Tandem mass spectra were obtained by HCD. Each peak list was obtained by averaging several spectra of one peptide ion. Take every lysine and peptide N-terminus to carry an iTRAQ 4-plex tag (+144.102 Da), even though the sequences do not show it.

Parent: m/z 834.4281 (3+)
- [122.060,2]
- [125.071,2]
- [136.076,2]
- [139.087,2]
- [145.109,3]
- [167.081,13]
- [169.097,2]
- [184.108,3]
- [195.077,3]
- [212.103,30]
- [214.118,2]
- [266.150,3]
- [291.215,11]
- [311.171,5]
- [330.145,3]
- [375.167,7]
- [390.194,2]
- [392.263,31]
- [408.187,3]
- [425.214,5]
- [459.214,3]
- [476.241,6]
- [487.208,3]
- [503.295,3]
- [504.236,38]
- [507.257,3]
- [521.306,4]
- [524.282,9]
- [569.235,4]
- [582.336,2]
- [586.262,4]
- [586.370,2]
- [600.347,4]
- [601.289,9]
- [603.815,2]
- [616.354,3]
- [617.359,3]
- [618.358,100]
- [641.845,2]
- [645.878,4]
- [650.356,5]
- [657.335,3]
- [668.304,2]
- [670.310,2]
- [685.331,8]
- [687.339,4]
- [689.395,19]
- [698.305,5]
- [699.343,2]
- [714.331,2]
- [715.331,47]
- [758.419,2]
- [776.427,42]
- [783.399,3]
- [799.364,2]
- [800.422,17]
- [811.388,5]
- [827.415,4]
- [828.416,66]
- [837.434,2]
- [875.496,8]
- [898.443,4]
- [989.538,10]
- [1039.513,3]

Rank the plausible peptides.
* MNNPNIPNYPNVNVSAPETK (0.99)

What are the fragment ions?
136.076 -> imm. Y, 145.109 -> whole tag, 169.097 -> internal AP, 184.108 -> internal NP-CO, 212.103 -> internal NP, 214.118 -> internal NV, 291.215 -> y1+, 311.171 -> internal PNV, 375.167 -> internal PNY, 390.194 -> b2+, 392.263 -> y2+, 425.214 -> internal PNVN, 476.241 -> a3+, 487.208 -> b3-NH3+, 503.295 -> y3-H2O+, 504.236 -> b3+, 521.306 -> y3+, 524.282 -> internal PNVNV, 586.262 -> internal PNYPN, 600.347 -> y4-H2O+, 601.289 -> b4+, 618.358 -> y4+, 641.845 -> y11-NH3++, 650.356 -> y11++, 685.331 -> internal PNYPNV, 687.339 -> a5+, 689.395 -> y5+, 698.305 -> b5-NH3+, 699.343 -> internal PNIPNY, 715.331 -> b5+, 758.419 -> y6-H2O+, 776.427 -> y6+, 800.422 -> a6+, 811.388 -> b6-NH3+, 828.416 -> b6+, 837.434 -> y14++, 875.496 -> y7+, 989.538 -> y8+, 1039.513 -> b8+